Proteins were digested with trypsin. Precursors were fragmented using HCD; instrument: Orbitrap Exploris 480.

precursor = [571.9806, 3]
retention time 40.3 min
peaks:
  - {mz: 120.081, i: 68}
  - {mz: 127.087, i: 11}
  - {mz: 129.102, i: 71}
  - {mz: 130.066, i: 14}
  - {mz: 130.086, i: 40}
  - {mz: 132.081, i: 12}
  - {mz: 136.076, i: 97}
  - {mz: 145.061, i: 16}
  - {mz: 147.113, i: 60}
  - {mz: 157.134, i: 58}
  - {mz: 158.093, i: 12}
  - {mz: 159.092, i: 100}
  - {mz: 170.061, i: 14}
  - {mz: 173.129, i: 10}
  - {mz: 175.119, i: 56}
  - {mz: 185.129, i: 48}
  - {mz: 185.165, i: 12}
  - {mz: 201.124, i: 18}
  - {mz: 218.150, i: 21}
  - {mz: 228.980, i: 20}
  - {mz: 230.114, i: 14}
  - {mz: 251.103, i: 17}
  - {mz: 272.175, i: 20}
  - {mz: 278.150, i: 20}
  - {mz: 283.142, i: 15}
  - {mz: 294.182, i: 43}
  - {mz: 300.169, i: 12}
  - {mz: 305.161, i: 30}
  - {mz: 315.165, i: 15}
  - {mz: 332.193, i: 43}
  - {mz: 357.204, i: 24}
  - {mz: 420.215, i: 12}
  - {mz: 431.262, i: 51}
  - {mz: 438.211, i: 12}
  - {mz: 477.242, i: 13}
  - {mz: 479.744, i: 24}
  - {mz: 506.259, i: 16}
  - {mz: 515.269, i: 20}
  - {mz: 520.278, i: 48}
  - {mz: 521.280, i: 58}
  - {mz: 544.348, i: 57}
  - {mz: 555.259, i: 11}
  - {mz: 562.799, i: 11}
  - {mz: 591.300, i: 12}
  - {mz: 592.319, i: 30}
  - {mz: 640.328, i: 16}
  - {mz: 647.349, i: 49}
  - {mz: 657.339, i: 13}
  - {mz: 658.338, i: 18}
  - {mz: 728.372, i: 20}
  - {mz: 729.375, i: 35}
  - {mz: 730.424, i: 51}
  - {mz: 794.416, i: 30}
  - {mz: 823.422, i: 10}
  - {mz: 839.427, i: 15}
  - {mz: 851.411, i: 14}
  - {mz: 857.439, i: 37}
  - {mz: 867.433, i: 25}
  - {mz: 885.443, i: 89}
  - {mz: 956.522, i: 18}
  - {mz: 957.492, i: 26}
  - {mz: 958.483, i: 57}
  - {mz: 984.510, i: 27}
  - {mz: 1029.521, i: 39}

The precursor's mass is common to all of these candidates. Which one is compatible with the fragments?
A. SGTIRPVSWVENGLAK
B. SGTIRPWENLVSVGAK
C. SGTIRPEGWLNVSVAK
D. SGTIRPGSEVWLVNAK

(D)
b and y ions with a match: 5 for A, 3 for B, 3 for C and 9 for D.

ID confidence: confident, 99%
Assignments: 129.102 y1-H2O; 130.086 y1-NH3; 145.061 b2; 147.113 y1; 159.092 imm(W); 201.124 y2-NH3; 218.150 y2; 315.165 y3-NH3; 332.193 y3; 357.204 y6-NH3++; 431.262 y4; 544.348 y5; 730.424 y6; 867.433 b9-H2O; 885.443 b9; 956.522 a10; 984.510 b10